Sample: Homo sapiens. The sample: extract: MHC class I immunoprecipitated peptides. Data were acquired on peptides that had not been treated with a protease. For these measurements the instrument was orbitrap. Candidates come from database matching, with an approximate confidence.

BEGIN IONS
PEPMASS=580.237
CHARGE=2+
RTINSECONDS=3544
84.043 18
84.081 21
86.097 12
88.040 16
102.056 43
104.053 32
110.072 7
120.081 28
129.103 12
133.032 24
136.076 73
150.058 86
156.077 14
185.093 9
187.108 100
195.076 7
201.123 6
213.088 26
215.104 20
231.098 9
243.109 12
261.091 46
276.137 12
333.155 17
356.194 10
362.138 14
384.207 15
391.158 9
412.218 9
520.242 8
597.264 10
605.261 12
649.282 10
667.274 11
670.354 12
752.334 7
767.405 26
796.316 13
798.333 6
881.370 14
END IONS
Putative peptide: DVM(+15.99)KDFEEM [99%]
Explained intensity: 57% | Bond coverage: 6 of 8 | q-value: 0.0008 | Protein's organism: Homo sapiens | Observed mass: 1158.459 Da
What each peak is: {"150.06": "y1", "798.33": "y6", "215.10": "b2", "362.14": "b3", "605.26": "b5", "752.33": "b6", "881.37": "b7", "261.09": "y2-H2O", "391.16": "y6-NH3^2", "88.04": "a1", "187.11": "a2", "276.14": "int(M(+15.99)K)", "520.24": "int(KDFE)", "84.08": "imm K-NH3", "102.06": "imm E", "104.05": "imm M", "120.08": "imm F"}